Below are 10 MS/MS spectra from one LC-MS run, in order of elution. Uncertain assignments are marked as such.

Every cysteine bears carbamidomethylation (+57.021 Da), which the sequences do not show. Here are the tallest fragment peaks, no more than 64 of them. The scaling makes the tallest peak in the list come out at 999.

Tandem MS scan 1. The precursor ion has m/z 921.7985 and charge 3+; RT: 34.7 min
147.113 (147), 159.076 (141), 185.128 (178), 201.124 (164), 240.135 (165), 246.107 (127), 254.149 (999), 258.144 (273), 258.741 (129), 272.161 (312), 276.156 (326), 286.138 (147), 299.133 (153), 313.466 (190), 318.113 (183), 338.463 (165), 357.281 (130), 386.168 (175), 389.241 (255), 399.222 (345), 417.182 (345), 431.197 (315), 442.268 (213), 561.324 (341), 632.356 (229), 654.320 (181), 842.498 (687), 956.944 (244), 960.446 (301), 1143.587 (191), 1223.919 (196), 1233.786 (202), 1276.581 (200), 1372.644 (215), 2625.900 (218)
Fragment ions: {"147.113": "y1 +K", "276.156": "y2 +E", "389.241": "y3 +L", "561.324": "y5 +TA", "632.356": "y6 +A", "842.498": "y8 +PL", "1143.587": "y11 +GED", "159.076": "b2 +AS", "272.161": "b3 +L", "960.446": "b19^2", "258.144": "y2-H2O", "442.268": "y4-H2O", "254.149": "b3-H2O", "185.128": "LA internal", "201.124": "SL internal", "246.107": "ASS internal"}
Peptide call: ASLASSQTLHQQHTGAGEDPLATALEK isolated at M+2 (very likely, 90%)
PTMs: none
Protein's organism: Madurella mycetomatis
Order not fixed by the main ion series: A1-S2, A4-A16, G17-D19, P20-L21, T23-A24

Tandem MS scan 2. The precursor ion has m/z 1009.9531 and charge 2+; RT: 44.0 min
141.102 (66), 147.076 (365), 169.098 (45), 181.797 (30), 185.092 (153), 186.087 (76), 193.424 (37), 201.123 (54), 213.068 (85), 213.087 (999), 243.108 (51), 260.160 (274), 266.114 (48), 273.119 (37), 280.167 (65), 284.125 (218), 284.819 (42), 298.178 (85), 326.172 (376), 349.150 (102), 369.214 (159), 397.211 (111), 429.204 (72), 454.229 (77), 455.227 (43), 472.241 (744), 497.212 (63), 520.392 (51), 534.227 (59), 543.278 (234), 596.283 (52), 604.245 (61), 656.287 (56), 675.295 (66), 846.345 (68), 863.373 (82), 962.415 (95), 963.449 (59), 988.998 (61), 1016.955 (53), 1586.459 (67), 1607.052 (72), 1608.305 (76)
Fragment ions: {"147.076": "y1 +Q", "260.160": "y2 +I", "472.241": "y4 +PD", "543.278": "y5 +A", "186.087": "b2 +AN", "349.150": "b3 +Y", "534.227": "b5 +GQ", "863.373": "b9", "454.229": "y4-H2O", "604.245": "b6-NH3", "846.345": "b9-NH3", "243.108": "AGN internal", "273.119": "GQS internal", "284.125": "APD internal", "326.172": "PDI internal", "397.211": "APDI internal"}
Peptide call: ANYGQSAGNVGDEGGVAPDIQ (very likely, 90%)
PTMs: none
Error: -3.0 ppm
Protein's organism: Madurella mycetomatis
Order not fixed by the main ion series: A1-N2, G4-Q5, S6-N9, V10-V16, P18-D19

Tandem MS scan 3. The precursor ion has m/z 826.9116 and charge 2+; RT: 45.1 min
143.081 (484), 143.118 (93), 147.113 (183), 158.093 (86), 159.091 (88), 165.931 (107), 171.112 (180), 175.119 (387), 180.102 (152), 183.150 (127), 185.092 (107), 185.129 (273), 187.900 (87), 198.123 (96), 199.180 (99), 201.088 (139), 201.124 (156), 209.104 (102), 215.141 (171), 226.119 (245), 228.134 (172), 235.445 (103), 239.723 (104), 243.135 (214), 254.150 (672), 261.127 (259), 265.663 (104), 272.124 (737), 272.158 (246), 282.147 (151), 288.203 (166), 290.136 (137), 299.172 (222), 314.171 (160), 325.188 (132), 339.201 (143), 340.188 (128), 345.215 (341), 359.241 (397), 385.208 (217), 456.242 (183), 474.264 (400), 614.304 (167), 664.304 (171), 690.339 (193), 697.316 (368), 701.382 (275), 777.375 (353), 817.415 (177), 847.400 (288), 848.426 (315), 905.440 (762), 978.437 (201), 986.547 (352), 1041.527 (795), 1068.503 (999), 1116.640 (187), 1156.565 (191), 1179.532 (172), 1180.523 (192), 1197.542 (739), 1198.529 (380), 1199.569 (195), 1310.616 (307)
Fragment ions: {"175.119": "y1 +R", "359.241": "y3 +IA", "474.264": "y4 +D", "690.339": "y6 +SE", "777.375": "y7 +S", "848.426": "y8 +A", "905.440": "y9 +G", "1068.503": "y10 +Y", "1197.542": "y11 +E", "1310.616": "y12 +L", "272.158": "b3 +GTL", "1179.532": "b12", "158.093": "y1-NH3", "1180.523": "y11-NH3", "254.150": "b3-H2O", "325.188": "b4-H2O", "314.171": "ALE internal"}
Peptide call: GTLALEYGASSEDIAR (very likely, 95%)
PTMs: none
Error: +2.0 ppm
Protein's organism: Madurella mycetomatis
Order not fixed by the main ion series: G1-L3, S11-E12, I14-A15

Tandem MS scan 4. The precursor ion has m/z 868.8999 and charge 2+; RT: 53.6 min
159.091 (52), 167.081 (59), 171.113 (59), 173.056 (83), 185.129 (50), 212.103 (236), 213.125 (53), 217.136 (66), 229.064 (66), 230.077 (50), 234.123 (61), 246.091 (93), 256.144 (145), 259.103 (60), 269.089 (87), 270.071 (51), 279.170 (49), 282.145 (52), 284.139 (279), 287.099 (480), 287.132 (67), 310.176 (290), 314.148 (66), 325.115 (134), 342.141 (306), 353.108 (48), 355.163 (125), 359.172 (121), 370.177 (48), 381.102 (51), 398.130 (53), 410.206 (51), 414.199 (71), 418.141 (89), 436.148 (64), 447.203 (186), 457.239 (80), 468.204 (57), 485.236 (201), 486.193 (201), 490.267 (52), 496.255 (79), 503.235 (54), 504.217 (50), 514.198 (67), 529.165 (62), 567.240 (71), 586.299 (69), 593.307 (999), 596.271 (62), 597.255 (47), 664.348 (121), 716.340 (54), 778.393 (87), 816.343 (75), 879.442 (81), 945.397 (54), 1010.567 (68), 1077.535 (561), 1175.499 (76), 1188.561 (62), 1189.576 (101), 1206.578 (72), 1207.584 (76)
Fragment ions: {"310.176": "y2 +YK", "496.255": "y3 +W", "593.307": "y4 +P", "664.348": "y5 +A", "778.393": "y6 +N", "879.442": "y7 +T", "1077.535": "y9 +PT", "1206.578": "y10 +E", "173.056": "b2 +GD", "287.099": "b3 +N", "418.141": "b4 +M", "1188.561": "y10-H2O", "269.089": "b3-H2O", "270.071": "b3-NH3", "514.198": "b5-NH3", "259.103": "a3", "230.077": "DN internal", "246.091": "NM internal", "256.144": "PW-CO internal", "284.139": "PW internal", "287.132": "TNA internal", "359.172": "NML internal", "414.199": "PTTN internal", "447.203": "PWY internal", "485.236": "PTTNA internal", "159.091": "imm. W", "1207.584": "y10 M+1"}
Peptide call: GDNMLEPTTNAPWYK (near certain, 99%)
PTMs: none
Error: -1.3 ppm
Protein's organism: Madurella mycetomatis
Order not fixed by the main ion series: G1-D2, P7-T8, Y14-K15

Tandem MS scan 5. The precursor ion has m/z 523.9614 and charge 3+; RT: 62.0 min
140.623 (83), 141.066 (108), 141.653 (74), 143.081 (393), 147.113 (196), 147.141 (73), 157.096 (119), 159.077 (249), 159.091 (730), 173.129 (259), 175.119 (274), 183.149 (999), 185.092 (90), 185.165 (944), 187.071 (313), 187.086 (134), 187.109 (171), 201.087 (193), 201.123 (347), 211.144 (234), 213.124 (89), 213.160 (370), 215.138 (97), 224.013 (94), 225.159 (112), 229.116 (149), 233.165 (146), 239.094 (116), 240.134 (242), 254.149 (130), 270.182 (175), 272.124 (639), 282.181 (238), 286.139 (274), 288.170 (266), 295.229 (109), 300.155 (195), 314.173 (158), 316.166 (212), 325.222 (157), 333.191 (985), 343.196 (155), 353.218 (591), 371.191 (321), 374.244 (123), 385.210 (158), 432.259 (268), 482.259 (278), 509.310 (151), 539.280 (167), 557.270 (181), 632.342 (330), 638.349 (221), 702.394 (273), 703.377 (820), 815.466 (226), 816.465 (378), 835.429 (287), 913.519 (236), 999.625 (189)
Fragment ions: {"147.113": "y1 +K", "333.191": "y2 +W", "432.259": "y3 +V", "632.342": "y5 +AE", "703.377": "y6 +A", "816.465": "y7 +I", "913.519": "y8 +P", "213.160": "b2 +VL", "270.182": "b3 +G", "316.166": "y2-NH3", "353.218": "b4-H2O", "509.310": "b6-H2O", "638.349": "b7-H2O", "185.165": "a2", "141.066": "GT-H2O internal", "143.081": "AA internal", "157.096": "VG internal", "159.077": "GT internal", "173.129": "TV-CO internal", "183.149": "PI-CO internal", "187.071": "GE internal", "201.087": "AE internal", "201.123": "TV internal", "211.144": "PI internal", "229.116": "EV internal", "272.124": "AAE internal", "282.181": "PIA internal", "286.139": "VGE internal", "300.155": "AEV internal", "371.191": "AAEV internal", "385.210": "IAAE internal", "482.259": "PIAAE internal", "159.091": "imm. W"}
Peptide call: VLGTVGEPIAAEVWK isolated at M+1 (near certain, 99%)
PTMs: none
Protein's organism: Madurella mycetomatis
Order not fixed by the main ion series: V1-L2, T4-E7, A11-E12

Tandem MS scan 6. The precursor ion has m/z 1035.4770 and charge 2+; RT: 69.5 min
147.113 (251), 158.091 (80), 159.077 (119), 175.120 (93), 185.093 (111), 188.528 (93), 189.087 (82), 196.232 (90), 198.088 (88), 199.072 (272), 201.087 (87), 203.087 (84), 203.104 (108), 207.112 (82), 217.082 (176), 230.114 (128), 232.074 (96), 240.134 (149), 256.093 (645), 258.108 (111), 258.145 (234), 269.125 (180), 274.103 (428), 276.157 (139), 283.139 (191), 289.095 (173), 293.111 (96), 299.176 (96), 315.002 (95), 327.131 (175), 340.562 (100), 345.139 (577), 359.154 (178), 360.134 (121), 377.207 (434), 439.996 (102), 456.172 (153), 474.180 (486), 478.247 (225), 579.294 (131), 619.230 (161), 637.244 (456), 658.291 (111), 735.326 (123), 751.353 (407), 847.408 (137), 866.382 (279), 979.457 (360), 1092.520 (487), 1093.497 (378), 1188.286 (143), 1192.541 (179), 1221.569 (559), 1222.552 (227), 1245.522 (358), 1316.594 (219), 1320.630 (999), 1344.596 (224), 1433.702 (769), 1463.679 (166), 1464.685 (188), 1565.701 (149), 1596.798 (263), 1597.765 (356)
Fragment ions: {"147.113": "y1 +K", "276.157": "y2 +E", "377.207": "y3 +T", "478.247": "y4 +T", "579.294": "y5 +T", "1221.569": "y11", "1320.630": "y12 +V", "1433.702": "y13 +I", "1596.798": "y14 +Y", "217.082": "b2 +DT", "274.103": "b3 +G", "345.139": "b4 +A", "474.180": "b5 +E", "637.244": "b6 +Y", "1245.522": "b12", "1344.596": "b13 +V", "258.145": "y2-H2O", "199.072": "b2-H2O", "256.093": "b3-H2O", "327.131": "b4-H2O", "456.172": "b5-H2O", "619.230": "b6-H2O", "189.087": "a2", "1316.594": "a13", "159.077": "TG internal", "185.093": "TT-H2O internal", "201.087": "AE internal", "203.104": "TT internal", "230.114": "TGA internal", "258.108": "GAE internal", "293.111": "EY internal", "359.154": "TGAE internal"}
Peptide call: DTGAEYIVESTGVFTTTEK, carrying a sodium ion in place of a proton (+21.982 Da) at an undetermined site (very likely, 90%)
Protein's organism: Madurella mycetomatis

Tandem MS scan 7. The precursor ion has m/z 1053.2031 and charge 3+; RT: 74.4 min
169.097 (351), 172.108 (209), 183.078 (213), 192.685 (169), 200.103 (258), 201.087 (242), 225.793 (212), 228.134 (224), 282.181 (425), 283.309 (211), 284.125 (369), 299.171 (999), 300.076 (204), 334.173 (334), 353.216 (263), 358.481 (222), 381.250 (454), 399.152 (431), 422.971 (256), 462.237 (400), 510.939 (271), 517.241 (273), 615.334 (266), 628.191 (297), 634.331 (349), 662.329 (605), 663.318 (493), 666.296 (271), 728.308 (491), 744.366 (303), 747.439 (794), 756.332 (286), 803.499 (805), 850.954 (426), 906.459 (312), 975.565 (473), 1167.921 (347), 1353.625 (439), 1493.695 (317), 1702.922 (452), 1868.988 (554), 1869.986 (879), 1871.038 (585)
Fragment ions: {"803.499": "y7", "662.329": "b5", "906.459": "b7 +PF", "1353.625": "b12", "756.332": "b14^2 +AS", "517.241": "b9-NH3^2", "634.331": "a5"}
Peptide call: LRDNYPFGSSTDASLAEAEGVTAPALVLYK isolated at M+2 (toss-up, 60%)

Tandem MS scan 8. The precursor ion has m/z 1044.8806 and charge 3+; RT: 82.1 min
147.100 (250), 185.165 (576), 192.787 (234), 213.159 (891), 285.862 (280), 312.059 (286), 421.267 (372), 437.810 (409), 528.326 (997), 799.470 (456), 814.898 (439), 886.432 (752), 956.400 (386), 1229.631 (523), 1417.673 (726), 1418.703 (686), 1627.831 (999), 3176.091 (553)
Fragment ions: {"528.326": "y4", "886.432": "y7 +NED", "1229.631": "y10 +MVL", "1417.673": "y12 +GM", "1627.831": "y14 +PI", "213.159": "b2 +VL", "185.165": "a2"}
Peptide call: VLIQSGTEFGVTLGTPIGMMVLNEDQRPK isolated at M+2 (toss-up, 60%)

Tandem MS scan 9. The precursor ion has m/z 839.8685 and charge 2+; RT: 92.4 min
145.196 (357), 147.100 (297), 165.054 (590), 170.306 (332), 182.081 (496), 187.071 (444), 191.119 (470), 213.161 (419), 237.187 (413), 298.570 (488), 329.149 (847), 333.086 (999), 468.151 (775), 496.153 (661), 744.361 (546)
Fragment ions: {"182.081": "y1 +Y", "329.149": "y2 +F", "333.086": "b3 +CDG", "496.153": "b4 +Y", "468.151": "a4"}
Peptide call: CDGYILEGEELAFY (very likely, 90%)
PTMs: only the fixed ones
Error: -0.5 ppm
Protein's organism: Madurella mycetomatis
Order not fixed by the main ion series: C1-G3, I5-A12

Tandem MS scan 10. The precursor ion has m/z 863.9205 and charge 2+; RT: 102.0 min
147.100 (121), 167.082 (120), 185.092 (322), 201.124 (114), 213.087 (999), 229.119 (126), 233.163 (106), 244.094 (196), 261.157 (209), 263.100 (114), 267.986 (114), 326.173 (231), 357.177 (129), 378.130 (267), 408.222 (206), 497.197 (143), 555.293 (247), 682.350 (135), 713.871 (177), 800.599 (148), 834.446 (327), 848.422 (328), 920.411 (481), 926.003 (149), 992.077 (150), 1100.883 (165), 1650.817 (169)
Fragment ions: {"261.157": "y2 +NK", "408.222": "y3 +F", "555.293": "y4 +F", "213.087": "b2 +PD", "326.173": "b3 +L", "682.350": "b6 +ENL", "185.092": "a2", "357.177": "LEN internal", "378.130": "FDD internal"}
Peptide call: PDLENLLFDDFFNK (very likely, 90%)
PTMs: none
Error: +0.8 ppm
Protein's organism: Madurella mycetomatis
Order not fixed by the main ion series: P1-D2, E4-L6, L7-D10, N13-K14

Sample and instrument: This one is from Madurella mycetomatis. Sample conditions: strain: MM55; material: mycelia; treatment: iron limitation; time: 7 days; medium: iron-deplete yeast nitrogen base with glucose and glutamine, pH 6.5; extract: SDS lysate, FASP tryptic digest. Cleaved with trypsin. Spectra were acquired by HCD fragmentation; the instrument was Q Exactive.